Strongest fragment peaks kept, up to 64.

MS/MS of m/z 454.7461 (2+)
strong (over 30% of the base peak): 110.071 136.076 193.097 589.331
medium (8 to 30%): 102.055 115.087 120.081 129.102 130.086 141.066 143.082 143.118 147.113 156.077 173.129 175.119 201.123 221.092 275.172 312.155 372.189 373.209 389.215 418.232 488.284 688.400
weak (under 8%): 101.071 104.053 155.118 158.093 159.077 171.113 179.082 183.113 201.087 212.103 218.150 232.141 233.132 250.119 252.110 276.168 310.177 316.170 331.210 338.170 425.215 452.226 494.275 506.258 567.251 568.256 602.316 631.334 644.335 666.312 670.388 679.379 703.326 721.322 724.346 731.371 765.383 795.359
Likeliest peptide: GYVTVNGAK (confidence 99%)
Calculated mass: 907.4763 Da; Intensity explained: 54%; Peptide ends: one end was not made by the enzyme; Order not fixed by the main ion series: G1-Y2
Peaks accounted for:
* 129.102 = y1-H2O
* 130.086 = y1-NH3
* 136.076 = immonium Y
* 147.113 = y1
* 193.097 = a2
* 201.123 = y2-NH3
* 218.150 = y2
* 221.092 = b2
* 275.172 = y3
* 372.189 = y4-NH3
* 389.215 = y4
* 488.284 = y5
* 589.331 = y6
* 670.388 = y7-H2O
* 688.400 = y7

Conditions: The proteins had been digested by trypsin. The spectra were recorded with HCD fragmentation.